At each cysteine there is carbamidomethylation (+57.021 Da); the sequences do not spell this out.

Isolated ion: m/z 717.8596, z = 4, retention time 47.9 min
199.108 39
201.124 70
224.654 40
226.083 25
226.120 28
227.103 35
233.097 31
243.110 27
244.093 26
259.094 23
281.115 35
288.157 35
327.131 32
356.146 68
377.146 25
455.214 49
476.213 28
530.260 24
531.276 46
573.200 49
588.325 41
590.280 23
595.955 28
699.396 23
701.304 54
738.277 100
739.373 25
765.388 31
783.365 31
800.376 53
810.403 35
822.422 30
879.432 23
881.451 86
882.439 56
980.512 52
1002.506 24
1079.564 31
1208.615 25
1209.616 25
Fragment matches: b8-H2O = 881.451, b2 = 201.124, b6 = 701.304, b7 = 800.376, y3 = 288.157, b7-NH3 = 783.365, internal-VNFD = 476.213, y15-NH3^2 = 739.373, y12 13C = 1209.616, y12 = 1208.615, internal-NFD = 377.146
Plausible peptides:
#1 SLEENQVVNFDVTQGPKGPQAENVTPA [0.60]
Neutral mass: 2867.409 Da

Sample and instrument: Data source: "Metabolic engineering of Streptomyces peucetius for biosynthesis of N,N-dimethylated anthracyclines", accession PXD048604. The sample material stems from Streptomyces peucetius subsp. caesius. Digestion protease: trypsin. The instrument in this experiment was Q Exactive HF; ions were fragmented by HCD.